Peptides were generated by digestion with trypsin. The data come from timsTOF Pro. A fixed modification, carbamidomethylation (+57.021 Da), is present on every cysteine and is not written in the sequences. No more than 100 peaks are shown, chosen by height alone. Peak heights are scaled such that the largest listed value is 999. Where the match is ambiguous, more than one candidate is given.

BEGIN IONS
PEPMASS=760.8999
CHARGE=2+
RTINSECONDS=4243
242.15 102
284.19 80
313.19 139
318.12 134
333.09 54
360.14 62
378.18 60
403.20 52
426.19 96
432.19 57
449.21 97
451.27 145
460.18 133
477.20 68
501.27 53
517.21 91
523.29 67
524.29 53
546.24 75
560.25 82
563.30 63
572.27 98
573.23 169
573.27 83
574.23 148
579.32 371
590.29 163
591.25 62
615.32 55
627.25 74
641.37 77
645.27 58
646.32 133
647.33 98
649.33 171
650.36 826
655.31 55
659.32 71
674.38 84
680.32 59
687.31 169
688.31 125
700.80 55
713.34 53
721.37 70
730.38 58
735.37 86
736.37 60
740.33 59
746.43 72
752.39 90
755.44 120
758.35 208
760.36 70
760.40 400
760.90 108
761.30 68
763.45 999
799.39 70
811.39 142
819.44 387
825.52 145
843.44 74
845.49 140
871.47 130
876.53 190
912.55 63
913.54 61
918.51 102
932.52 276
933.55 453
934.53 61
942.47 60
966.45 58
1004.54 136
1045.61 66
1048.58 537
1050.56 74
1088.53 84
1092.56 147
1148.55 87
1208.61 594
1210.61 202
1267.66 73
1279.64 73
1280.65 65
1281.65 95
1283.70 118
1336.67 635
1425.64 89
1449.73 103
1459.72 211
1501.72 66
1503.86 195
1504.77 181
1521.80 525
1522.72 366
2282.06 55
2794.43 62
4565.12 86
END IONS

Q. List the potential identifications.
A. {"AIGACDGLLAQLYR": "almost certain"}

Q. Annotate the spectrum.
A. [(242.15, "b3"), (313.19, "b4"), (333.09, "internal CDG"), (451.27, "y3"), (579.32, "y4"), (627.25, "b7-H2O"), (645.27, "b7"), (650.36, "y5"), (740.33, "b8-H2O"), (746.43, "y6-NH3"), (752.39, "parent-NH3²⁺"), (758.35, "b8"), (760.90, "parent²⁺"), (763.45, "y6"), (876.53, "y7"), (933.55, "y8"), (942.47, "b10"), (1048.58, "y9"), (1208.61, "y10"), (1279.64, "y11"), (1280.65, "y11 iso1"), (1281.65, "y11 iso2"), (1336.67, "y12"), (1449.73, "y13")]